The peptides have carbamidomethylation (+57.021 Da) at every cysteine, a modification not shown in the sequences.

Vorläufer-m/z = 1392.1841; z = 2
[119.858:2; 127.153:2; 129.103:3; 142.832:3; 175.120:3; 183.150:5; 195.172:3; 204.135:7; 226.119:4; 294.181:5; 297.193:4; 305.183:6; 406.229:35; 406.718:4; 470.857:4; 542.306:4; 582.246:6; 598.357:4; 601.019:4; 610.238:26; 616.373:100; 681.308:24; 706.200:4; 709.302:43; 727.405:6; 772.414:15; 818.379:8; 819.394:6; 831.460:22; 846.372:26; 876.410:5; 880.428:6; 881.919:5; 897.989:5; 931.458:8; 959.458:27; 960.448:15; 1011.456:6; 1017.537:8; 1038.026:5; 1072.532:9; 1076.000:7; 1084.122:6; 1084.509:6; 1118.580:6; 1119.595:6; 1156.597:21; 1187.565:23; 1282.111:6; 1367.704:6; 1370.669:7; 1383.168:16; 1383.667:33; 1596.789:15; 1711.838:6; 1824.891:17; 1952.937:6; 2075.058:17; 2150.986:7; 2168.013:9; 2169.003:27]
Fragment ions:
* 616.37 = y6
* 709.30 = b6
* 406.23 = y4
* 1383.67 = precursor-NH3 2+
* 959.46 = b8
* 610.24 = b5
* 846.37 = b7
* 1187.57 = b10
* 831.46 = y8
* 1824.89 = y16
* 2075.06 = y18
* 1383.17 = precursor-H2O 2+
* 1596.79 = y14
* 1072.53 = b9
* 2168.01 = b18
* 1017.54 = y9
* 931.46 = a8
* 204.14 = y2
* 1076.00 = b18-NH3 2+
* 2150.99 = b18-NH3
* 305.18 = y3
* 727.41 = y7-NH3
* 582.25 = a5
* 1711.84 = y15
* 1282.11 = b22-NH3 2+
* 1084.51 = b18 2+
* 1011.46 = b17-H2O 2+
* 1118.58 = y10
* 1038.03 = y18 2+
* 598.36 = y6-H2O
* 226.12 = internal QP
* 129.10 = y1-H2O
Top candidate: GWNDHVHILDTETFTWSQPITTGK (prob. 0.99)
Modifications: none | Monoisotopic mass: 2782.3351 Da | Precursor mass error: +6.7 ppm | Intensity explained: 71% | Protein match: Kelch domain-containing protein 2 (KLHDC2, Q9Y2U9) | Organism: Homo sapiens | Order not fixed by the main ion series: G1-H5, T11-F14, S17-Q18, P19-I20, G23-K24

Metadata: Material from Homo sapiens was analysed. The protease used was trypsin. The method of fragmentation was HCD.